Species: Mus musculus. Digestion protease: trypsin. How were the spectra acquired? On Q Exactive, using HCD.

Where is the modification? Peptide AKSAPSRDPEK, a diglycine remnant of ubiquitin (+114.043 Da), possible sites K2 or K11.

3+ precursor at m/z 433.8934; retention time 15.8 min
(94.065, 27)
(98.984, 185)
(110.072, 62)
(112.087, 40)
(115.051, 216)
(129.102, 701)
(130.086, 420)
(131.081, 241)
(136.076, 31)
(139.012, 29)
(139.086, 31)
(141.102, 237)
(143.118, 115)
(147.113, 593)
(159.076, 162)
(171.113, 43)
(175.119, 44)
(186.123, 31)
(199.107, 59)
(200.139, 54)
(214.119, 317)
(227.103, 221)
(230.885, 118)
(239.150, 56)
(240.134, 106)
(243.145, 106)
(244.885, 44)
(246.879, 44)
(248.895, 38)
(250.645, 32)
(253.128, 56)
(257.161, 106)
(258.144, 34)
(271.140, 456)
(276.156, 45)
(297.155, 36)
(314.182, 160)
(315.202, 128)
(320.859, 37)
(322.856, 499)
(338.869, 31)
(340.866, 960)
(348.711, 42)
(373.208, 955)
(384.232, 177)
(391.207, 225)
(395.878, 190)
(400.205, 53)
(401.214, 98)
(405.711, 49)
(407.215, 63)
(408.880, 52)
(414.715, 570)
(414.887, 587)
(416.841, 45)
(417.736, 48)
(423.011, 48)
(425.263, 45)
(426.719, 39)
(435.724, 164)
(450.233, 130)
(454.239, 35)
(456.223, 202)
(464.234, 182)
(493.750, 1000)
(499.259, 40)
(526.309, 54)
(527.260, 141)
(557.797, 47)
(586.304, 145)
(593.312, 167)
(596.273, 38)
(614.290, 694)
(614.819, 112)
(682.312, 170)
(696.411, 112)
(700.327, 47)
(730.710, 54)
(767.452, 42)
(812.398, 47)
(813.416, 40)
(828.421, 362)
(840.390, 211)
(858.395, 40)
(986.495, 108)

K2, not K11, is consistent with y1 at 147.113, y3 at 373.208 and y9²⁺ at 493.750. So it is K2: AK[GG]SAPSRDPEK.

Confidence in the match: near certain, 99%
Marked peaks:
112.087  imm. R-NH3
129.102  y1-H2O
130.086  y1-NH3
147.113  y1
258.144  y2-H2O
276.156  y2
297.155  b2-NH3
314.182  b2
373.208  y3
401.214  b3
405.711  y7-H2O²⁺
414.715  y7²⁺
450.233  y8²⁺
454.239  b4-H2O
456.223  internal PSRD
464.234  b8²⁺
493.750  y9²⁺
614.819  y10²⁺
682.312  internal PSRDPE
828.421  y7
986.495  y9